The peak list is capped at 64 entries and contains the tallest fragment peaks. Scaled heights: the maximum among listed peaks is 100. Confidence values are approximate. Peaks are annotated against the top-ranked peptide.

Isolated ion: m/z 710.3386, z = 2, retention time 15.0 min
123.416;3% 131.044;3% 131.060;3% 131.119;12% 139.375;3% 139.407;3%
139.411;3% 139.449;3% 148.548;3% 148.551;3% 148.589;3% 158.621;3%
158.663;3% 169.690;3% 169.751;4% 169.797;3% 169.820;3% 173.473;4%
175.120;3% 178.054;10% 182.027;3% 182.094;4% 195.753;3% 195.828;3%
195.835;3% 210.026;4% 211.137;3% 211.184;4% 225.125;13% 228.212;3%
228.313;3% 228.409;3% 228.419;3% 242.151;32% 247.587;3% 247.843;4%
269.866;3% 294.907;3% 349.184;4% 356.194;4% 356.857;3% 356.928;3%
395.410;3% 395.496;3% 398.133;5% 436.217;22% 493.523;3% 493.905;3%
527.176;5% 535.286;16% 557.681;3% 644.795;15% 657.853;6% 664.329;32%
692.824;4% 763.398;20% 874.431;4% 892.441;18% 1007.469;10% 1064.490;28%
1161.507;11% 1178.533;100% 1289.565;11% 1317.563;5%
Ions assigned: 175.120 y1 | 349.184 y3 | 436.217 y4 | 535.286 y5 | 664.329 y6 | 763.398 y7 | 892.441 y8 | 1007.469 y9 | 1064.490 y10 | 1178.533 y11 | 242.151 b2 | 356.194 b3 | 874.431 y8-H2O | 1161.507 y11-NH3 | 1289.565 y12-NH3 | 644.795 y12-H2O²⁺ | 225.125 b2-NH3
Candidate peptides:
#1 IQNGDEVEVSSSR, probability 99%
Modifications: none
Precursor mass error: -0.8 ppm
Explained intensity: 68%
Bonds covered: 10 of 12
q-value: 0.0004
Observed mass: 1418.663 Da
Residues the ladder does not order: I1-Q2

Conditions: Sample source (organism): Candidatus Kuenenia stuttgartensis. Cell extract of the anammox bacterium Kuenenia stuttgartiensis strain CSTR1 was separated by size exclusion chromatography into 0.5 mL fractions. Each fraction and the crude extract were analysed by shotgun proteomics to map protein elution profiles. Sample conditions: run type: fraction series; strain: CSTR1; material: cell extract; extract: size exclusion fraction F18 (0.5 mL); fraction: F18. Proteins were subjected to digestion with trypsin. Instrument: Orbitrap Fusion (fragmentation by HCD).